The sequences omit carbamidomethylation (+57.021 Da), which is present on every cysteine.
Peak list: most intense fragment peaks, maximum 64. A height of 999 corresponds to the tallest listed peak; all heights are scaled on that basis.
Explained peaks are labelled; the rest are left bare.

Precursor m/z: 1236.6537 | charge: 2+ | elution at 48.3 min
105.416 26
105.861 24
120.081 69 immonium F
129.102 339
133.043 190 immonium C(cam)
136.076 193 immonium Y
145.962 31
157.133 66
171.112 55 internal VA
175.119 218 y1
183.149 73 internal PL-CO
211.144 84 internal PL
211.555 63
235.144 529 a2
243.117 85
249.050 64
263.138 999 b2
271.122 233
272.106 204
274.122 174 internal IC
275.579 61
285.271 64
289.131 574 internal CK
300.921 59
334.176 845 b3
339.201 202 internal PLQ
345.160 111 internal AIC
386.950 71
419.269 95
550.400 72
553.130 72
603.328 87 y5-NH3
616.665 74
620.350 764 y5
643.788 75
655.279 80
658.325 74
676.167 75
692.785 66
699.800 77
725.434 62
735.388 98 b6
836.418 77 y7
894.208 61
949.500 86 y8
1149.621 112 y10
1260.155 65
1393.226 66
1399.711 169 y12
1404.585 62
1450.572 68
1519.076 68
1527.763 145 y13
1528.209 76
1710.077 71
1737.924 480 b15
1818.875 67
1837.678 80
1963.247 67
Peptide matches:
1. YVAICKPLQYSSIITDQFVAR, 99%
Modifications: only the fixed ones; Precursor mass error: +1.9 ppm; Bond coverage: 11 of 20; Precursor neutral mass: 2471.293 Da

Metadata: The technique used to fragment the peptides was HCD. No biological sample was used; the peptides were synthesised.